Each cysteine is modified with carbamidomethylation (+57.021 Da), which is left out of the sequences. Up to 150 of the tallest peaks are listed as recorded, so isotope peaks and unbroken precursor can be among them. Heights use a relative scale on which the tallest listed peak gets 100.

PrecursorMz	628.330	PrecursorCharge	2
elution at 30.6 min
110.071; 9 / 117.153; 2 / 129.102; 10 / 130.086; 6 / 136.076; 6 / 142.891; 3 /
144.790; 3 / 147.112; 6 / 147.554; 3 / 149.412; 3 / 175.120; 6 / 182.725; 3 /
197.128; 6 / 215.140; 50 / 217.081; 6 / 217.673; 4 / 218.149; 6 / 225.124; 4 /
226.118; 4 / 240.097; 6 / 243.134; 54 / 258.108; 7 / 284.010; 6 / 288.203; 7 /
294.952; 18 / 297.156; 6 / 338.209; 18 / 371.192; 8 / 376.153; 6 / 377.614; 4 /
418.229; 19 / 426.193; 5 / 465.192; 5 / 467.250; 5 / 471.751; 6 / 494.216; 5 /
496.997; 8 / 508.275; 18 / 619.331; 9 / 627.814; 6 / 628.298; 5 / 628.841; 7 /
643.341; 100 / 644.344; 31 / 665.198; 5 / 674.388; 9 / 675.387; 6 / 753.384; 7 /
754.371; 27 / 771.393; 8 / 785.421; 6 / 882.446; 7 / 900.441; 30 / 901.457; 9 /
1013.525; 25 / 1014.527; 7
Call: Q(+0.98)LLEQPQAEAK
Certainty: near certain, 99%
Explained intensity: 69%
Backbone bonds with an ion: 7 of 10
Species: Homo sapiens
Precursor neutral mass: 1254.645 Da
Order taken from the database: Q1-L2, P6-Q7, A8-E9
Ions assigned: y1-H2O at 129.102, y1-NH3 at 130.086, y1 at 147.112, a2 at 215.140, y2 at 218.149, b2-H2O at 225.124, internal QP at 226.118, internal EQ-H2O at 240.097, b2 at 243.134, internal EQ at 258.108, internal PQA at 297.156, b3-H2O at 338.209, internal LEQ at 371.192, y4 at 418.229, b4-H2O at 467.250, prec-H2O^2 at 619.331, y6 at 643.341, y6 M+1 at 644.344, y7-H2O at 753.384, y7-NH3 at 754.371, y7 at 771.393, y8 at 900.441, y9 at 1013.525, y9 M+1 at 1014.527

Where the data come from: In terms of species, the sample is from Homo sapiens. Cleavage enzyme: trypsin. Fragmentation = HCD.